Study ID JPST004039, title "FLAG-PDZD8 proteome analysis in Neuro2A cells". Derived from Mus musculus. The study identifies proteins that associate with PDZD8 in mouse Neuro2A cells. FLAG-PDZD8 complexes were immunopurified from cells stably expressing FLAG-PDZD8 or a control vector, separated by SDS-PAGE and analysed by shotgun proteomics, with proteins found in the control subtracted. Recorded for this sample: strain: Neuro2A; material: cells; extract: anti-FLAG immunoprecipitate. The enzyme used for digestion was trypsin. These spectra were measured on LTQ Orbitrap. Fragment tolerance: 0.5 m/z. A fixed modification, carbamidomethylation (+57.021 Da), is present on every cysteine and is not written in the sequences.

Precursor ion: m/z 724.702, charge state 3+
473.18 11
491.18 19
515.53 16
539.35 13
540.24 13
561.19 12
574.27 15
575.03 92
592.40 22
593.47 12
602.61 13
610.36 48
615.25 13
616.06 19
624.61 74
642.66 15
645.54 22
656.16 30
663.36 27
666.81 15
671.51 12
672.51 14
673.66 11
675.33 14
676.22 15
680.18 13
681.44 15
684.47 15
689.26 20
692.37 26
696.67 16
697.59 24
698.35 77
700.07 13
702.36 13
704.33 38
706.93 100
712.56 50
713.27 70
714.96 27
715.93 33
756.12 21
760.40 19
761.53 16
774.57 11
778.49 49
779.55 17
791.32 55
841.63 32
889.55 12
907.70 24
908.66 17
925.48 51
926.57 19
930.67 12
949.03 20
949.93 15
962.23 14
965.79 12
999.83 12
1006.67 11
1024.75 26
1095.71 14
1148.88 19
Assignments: 592.40 is y5 | 663.36 is y6 | 778.49 is y7 | 925.48 is y8 | 1095.71 is y10 | 697.59 is y13^2+ | 575.03 is b11^2+ | 624.61 is b12^2+ | 698.35 is b13^2+ | 791.32 is b15^2+ | 841.63 is b16^2+ | 949.03 is b18^2+ | 999.83 is b19^2+ | 760.40 is y7-H2O | 539.35 is b10^2+ or y10-H2O^2+ | 926.57 is y8 13C
Suggested sequence: SYLTKEGGQIAVFDATNTTR
How sure: high, 99%
Close rivals: none
Modifications: none | Theoretical neutral mass: 2171.0859 Da | Matched intensity: 37% | Cleavages seen: 10 of 19 | From protein: 6-phosphofructo-2-kinase/fructose-2, 6-biphosphatase 3 splice variant 2 (Pfkfb3, A7UAK5) | Protein positions: 112-131 | Organism: Mus musculus | Neutral mass: 2171.084 Da | Order not shown by the fragments: S1-G7, G8-I10, N17-T18